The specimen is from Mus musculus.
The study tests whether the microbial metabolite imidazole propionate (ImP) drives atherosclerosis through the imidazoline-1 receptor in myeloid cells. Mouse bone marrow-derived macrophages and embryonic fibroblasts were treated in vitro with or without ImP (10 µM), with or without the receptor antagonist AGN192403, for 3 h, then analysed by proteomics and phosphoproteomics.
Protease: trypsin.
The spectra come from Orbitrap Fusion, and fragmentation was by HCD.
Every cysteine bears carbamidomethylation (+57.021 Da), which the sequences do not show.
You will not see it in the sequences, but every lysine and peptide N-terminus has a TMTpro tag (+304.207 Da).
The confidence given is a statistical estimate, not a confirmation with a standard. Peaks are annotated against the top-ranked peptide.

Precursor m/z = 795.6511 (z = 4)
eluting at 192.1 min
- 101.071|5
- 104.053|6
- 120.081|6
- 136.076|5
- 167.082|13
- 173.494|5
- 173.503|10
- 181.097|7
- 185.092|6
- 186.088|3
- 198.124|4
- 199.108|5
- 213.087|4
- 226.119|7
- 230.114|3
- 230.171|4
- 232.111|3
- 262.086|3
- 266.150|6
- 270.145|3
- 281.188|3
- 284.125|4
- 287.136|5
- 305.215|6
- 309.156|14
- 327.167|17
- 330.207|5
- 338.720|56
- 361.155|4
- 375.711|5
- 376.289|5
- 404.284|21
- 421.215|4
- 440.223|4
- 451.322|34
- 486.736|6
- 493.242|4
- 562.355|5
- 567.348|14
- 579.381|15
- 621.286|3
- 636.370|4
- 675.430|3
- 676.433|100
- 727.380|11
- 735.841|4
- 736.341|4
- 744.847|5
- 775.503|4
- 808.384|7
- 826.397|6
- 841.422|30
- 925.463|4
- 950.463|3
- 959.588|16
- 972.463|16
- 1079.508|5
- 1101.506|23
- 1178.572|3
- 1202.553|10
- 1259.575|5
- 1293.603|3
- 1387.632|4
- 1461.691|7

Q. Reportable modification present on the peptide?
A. No, there is none to report.

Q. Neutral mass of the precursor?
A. 3178.575 Da; that is (m/z − 1.00728) times 4.

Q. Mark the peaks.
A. 451.322: y1 +K, 579.381: y2 +Q, 676.433: y3 +P, 338.720: y3 2+, 775.503: y4 +V, 959.588: y6 +PS, 404.284: b1 +V, 567.348: b2 +Y, 727.380: b3 +C, 841.422: b4 +N, 972.463: b5 +M, 1101.506: b6 +E, 1202.553: b7 +T, 1259.575: b8 +G, 1387.632: b9 +Q, 562.355: y2-NH3, 330.207: y3-NH3 2+, 376.289: a1, 167.082: internal PS-H2O, 181.097: internal PT-H2O, 185.092: internal PS, 186.088: internal GQ, 198.124: internal QP-CO, 199.108: internal PT, 226.119: internal QP, 230.114: internal QT, 262.086: internal TC, 287.136: internal TGQ, 309.156: internal PTQ-H2O, 327.167: internal PTQ, 361.155: internal TCV, 101.071: Q immonium, 104.053: M immonium, 120.081: F immonium, 136.076: Y immonium, 305.215: tag ion

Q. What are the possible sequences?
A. {"VYCNMETGQTCVFPTQPSVPQK": 0.99}

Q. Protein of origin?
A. Collagen alpha-1(I) chain (Col1a1, P11087), residues 1278 to 1299.